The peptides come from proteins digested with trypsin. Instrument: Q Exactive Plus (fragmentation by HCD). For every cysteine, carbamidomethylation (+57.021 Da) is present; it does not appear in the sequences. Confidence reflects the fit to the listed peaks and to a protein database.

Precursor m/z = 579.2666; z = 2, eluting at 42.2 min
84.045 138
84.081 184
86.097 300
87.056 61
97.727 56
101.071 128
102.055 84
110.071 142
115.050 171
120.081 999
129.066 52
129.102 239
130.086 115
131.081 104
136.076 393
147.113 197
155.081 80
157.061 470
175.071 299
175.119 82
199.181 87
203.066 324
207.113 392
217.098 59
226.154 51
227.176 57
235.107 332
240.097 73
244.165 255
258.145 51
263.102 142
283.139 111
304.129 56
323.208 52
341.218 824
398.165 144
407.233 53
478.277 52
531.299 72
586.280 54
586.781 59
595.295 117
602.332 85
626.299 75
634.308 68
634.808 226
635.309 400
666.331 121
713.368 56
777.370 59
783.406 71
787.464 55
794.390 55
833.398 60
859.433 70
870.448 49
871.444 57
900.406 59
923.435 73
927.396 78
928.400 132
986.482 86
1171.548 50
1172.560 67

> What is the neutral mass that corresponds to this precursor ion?
The expression (m/z − 1.00728) × 2 evaluates to 1156.519 Da.

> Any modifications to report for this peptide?
Yes, it has oxidation on M8.

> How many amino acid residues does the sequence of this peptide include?
10 residues.

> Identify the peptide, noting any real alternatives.
AYEQAGMM[Oxidation]LK
Confidence in the match: fairly high, 85%
Alternative assignments: AYEQAGM[Oxidation]MLK (very low, 5%)

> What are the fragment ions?
136.076: Y immonium, 207.113: a2, 235.107: b2, 86.097: L/I immonium, 129.102: y1-18, 147.113: y1, 84.081: K-17 immonium, 84.045: E-18 immonium, 101.071: Q immonium, 666.331: y6, 595.295: y5, 130.086: y1-17, 602.332: y6-64, 102.055: E immonium, 923.435: y8, 531.299: y5-64, 859.433: y8-64, 217.098: b2-18, 777.370: y7-17, 794.390: y7, 407.233: y3

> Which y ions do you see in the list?
y1, y3, y5, y6, y7 and y8.

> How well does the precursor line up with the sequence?
The error is -6.1 ppm relative to the theoretical m/z of 579.2701.

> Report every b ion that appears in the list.
b2.

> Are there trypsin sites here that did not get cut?
No site was missed.